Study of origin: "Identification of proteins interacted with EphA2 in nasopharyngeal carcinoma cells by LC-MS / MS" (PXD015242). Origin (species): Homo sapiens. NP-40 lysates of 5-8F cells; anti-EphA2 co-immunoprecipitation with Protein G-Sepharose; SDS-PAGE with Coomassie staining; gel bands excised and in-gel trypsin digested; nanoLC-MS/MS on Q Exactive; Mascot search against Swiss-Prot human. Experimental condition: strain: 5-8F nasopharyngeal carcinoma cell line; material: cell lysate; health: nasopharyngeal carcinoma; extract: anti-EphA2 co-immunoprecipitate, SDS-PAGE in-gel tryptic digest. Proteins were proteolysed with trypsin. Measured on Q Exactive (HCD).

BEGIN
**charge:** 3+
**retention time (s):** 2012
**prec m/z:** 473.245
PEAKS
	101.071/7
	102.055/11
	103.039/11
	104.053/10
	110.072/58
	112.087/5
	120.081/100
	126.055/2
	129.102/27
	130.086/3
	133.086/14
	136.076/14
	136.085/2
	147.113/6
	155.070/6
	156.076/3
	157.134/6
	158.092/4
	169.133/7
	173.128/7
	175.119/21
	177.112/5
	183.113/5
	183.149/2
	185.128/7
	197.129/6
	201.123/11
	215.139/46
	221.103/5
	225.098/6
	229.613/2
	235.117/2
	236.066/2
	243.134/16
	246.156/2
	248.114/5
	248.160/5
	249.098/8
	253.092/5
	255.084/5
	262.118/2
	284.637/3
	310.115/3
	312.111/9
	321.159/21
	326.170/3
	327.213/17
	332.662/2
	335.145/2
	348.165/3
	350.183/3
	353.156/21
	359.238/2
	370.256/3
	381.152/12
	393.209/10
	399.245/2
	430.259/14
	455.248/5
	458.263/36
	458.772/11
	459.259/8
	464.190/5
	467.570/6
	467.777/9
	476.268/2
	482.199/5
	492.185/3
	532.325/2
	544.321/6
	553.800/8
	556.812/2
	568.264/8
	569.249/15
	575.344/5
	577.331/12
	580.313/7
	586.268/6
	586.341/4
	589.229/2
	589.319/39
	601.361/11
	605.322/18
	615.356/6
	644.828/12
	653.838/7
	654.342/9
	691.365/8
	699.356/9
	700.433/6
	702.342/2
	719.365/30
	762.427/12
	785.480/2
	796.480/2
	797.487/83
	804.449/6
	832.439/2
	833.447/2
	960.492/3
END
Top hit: RLGMFNIQHC(pam)K
Estimated confidence: 0.90
Chemical formula: C61H100N20O15S2
Calculated monoisotopic mass: 1416.7118 Da
Bonds covered: 6 of 10
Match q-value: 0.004
Protein: Alpha-1-antitrypsin (SERPINA1, P01009)
Location: 247-257
Species: Homo sapiens
Order taken from the database: R1-G3, M4-F5, I7-Q8
Fragment ions:
101.071,imm Q
104.053,imm M
110.072,imm H
112.087,imm R-NH3
120.081,imm F
129.102,y1-H2O
130.086,y1-NH3
147.113,y1
229.613,y3 2+
321.159,y2
327.213,b3
350.183,y5 2+
467.570,parent-NH3 3+
568.264,y4-H2O
569.249,y4-NH3
577.331,a5
605.322,b5
691.365,a6
699.356,y5
702.342,b6-NH3
719.365,b6